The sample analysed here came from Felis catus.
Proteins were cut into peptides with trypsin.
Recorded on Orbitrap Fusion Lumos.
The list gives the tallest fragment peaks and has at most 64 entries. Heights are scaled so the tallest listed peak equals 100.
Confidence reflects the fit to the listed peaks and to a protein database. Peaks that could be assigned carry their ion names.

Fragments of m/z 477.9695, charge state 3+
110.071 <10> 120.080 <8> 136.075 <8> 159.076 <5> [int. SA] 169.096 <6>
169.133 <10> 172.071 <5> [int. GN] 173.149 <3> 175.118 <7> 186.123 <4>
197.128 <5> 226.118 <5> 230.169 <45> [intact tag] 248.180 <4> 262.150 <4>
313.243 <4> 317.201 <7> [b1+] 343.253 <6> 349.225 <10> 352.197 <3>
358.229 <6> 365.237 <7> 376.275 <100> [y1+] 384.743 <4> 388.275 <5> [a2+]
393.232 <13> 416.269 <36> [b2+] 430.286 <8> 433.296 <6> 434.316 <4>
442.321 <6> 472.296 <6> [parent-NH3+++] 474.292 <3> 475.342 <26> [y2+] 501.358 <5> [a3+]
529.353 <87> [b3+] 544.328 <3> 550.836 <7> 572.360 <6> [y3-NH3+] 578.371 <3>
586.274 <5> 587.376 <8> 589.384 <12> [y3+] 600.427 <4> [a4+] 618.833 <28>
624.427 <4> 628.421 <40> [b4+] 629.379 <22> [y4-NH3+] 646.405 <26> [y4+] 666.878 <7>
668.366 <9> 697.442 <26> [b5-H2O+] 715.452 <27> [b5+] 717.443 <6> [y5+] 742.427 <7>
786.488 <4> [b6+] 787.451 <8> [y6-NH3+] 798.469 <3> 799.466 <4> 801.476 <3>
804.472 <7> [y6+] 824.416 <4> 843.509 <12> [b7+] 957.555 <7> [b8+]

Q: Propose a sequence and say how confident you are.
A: (+229.16)-SVLVSAGNVK(+229.16) (confidence 99%)

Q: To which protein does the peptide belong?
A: AAA+ ATPase domain-containing protein (DYNC1H1, A0ABI7XU61), residues 2095 to 2104.

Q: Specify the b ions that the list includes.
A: b1, b2, b3, b4, b5, b6, b7 and b8.

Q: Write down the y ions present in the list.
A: y1, y2, y3, y4, y5 and y6.

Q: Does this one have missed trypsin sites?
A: No site was missed.